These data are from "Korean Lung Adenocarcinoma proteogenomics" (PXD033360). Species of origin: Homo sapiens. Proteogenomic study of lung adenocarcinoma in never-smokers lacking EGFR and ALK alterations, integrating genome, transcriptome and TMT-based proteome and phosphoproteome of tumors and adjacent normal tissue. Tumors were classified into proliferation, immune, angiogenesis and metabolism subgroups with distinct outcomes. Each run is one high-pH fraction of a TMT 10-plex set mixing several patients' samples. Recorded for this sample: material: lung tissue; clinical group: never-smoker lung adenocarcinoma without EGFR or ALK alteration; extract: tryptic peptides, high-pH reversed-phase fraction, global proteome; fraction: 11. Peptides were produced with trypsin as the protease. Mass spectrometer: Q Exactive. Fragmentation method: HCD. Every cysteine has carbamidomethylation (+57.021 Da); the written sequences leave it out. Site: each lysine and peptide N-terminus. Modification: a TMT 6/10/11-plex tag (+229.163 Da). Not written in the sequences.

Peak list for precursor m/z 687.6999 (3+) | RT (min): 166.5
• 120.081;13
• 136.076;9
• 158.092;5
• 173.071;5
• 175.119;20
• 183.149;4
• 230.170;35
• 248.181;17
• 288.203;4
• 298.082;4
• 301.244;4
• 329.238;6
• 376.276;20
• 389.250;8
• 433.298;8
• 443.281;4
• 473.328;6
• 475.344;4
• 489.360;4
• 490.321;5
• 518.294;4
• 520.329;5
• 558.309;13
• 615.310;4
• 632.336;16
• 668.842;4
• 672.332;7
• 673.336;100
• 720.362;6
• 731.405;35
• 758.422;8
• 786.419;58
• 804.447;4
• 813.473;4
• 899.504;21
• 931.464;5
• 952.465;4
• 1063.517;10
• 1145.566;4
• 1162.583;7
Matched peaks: y1-NH3 = 158.092 | y1 = 175.119 | intact tag = 230.170 | y2 = 288.203 | a1 = 301.244 | b1 = 329.238 | y3 = 389.250 | b2 = 443.281 | y4 = 518.294 | b3 = 558.309 | y5-NH3 = 615.310 | y5 = 632.336 | b4 = 673.336 | y6 = 731.405 | a5 = 758.422 | b5 = 786.419 | b6 = 899.504 | y7-H2O = 931.464 | y8 = 1063.517 | y9-NH3 = 1145.566 | y9 = 1162.583
Rank 1: VNDDIIVNW[Dioxidation]VNETLR (prob. 90%)
Molecular formula: C87[13C]4H146N23[15N]O30 | Theoretical neutral mass: 2060.0741 Da | Mass error: +1.8 ppm | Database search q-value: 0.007 | Source protein: Plastin-2 (LCP1, P13796) | Precursor neutral mass: 2060.078 Da | Order not fixed by the main ion series: N8-W9